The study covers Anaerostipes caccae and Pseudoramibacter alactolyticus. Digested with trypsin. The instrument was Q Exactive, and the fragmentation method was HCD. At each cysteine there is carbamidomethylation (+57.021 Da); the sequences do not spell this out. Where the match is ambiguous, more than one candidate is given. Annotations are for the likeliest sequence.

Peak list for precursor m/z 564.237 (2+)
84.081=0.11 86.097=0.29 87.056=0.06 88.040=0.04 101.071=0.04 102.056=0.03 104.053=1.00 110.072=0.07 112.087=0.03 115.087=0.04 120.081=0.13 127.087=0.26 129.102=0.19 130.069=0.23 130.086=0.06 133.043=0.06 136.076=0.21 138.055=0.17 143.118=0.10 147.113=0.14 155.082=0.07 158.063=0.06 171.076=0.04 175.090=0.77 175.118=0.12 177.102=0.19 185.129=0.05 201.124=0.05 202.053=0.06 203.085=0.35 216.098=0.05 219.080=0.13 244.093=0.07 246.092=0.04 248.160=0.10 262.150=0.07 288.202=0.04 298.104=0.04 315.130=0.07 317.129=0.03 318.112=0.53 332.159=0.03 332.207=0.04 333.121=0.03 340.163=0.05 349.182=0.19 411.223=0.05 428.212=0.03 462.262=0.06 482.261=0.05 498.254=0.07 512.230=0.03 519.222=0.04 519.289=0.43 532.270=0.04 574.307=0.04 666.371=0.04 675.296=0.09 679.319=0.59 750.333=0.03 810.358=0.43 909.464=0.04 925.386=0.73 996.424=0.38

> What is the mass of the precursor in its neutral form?
Take the m/z, subtract 1.00728, multiply what remains by 2, and you get 1126.459 Da.

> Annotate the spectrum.
175.118 [y1] | 262.150 [y2] | 349.182 [y3] | 462.262 [y4] | 519.289 [y5] | 679.319 [y6] | 340.163 [y6²⁺] | 810.358 [y7] | 925.386 [y8] | 996.424 [y9] | 203.085 [b2] | 318.112 [b3] | 332.159 [y3-NH3] | 175.090 [a2] | 201.124 [LS internal] | 86.097 [immonium L/I] | 88.040 [immonium D] | 104.053 [immonium M] | 112.087 [immonium R-NH3] | 133.043 [immonium C(cam)]

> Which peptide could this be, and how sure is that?
MADMCGLSSR (confidence 0.99)

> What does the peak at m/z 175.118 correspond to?
The ion observed at m/z 175.118 is y1. It represents the last residue (R), charge 1+.

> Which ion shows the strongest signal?
The identity of the m/z 104.053 peak is immonium M: the immonium ion of methionine.

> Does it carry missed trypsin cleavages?
Missed sites: 0.

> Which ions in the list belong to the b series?
b2 and b3.